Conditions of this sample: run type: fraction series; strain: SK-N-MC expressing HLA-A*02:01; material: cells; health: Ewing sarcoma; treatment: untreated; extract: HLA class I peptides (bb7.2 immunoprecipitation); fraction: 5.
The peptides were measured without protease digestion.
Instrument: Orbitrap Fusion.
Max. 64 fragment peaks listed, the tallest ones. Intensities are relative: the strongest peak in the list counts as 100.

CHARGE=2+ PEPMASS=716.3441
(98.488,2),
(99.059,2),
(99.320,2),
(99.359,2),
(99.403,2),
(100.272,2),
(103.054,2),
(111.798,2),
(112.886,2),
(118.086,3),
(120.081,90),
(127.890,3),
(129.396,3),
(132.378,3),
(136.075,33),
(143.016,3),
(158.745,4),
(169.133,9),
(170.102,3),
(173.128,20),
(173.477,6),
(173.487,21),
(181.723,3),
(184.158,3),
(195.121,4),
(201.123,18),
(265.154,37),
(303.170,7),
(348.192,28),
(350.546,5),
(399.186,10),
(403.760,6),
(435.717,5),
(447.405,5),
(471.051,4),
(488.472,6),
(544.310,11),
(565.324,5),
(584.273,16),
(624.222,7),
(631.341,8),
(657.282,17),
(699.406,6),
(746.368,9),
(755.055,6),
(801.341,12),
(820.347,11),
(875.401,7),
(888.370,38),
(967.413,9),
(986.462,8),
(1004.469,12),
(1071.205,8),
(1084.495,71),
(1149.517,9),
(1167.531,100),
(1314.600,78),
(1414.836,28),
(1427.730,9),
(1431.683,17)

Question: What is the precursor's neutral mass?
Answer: M = (m/z − 1.00728) × 2 = 1430.674 Da.

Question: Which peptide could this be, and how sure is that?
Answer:
* SLFPVSDGSNYFV (near certain, 99%)

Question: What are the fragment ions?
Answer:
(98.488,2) n/a,
(99.059,2) n/a,
(99.320,2) n/a,
(99.359,2) n/a,
(99.403,2) n/a,
(100.272,2) n/a,
(103.054,2) n/a,
(111.798,2) n/a,
(112.886,2) n/a,
(118.086,3) y1,
(120.081,90) immonium F,
(127.890,3) n/a,
(129.396,3) n/a,
(132.378,3) n/a,
(136.075,33) immonium Y,
(143.016,3) n/a,
(158.745,4) n/a,
(169.133,9) n/a,
(170.102,3) n/a,
(173.128,20) a2,
(173.477,6) n/a,
(173.487,21) n/a,
(181.723,3) n/a,
(184.158,3) n/a,
(195.121,4) n/a,
(201.123,18) b2,
(265.154,37) y2,
(303.170,7) n/a,
(348.192,28) b3,
(350.546,5) n/a,
(399.186,10) internal PVSD,
(403.760,6) n/a,
(435.717,5) n/a,
(447.405,5) n/a,
(471.051,4) n/a,
(488.472,6) n/a,
(544.310,11) b5,
(565.324,5) n/a,
(584.273,16) n/a,
(624.222,7) n/a,
(631.341,8) b6,
(657.282,17) n/a,
(699.406,6) n/a,
(746.368,9) b7,
(755.055,6) n/a,
(801.341,12) y7,
(820.347,11) n/a,
(875.401,7) n/a,
(888.370,38) y8,
(967.413,9) n/a,
(986.462,8) b10-H2O,
(1004.469,12) b10,
(1071.205,8) n/a,
(1084.495,71) y10,
(1149.517,9) b11-H2O,
(1167.531,100) b11,
(1314.600,78) b12,
(1414.836,28) n/a,
(1427.730,9) n/a,
(1431.683,17) parent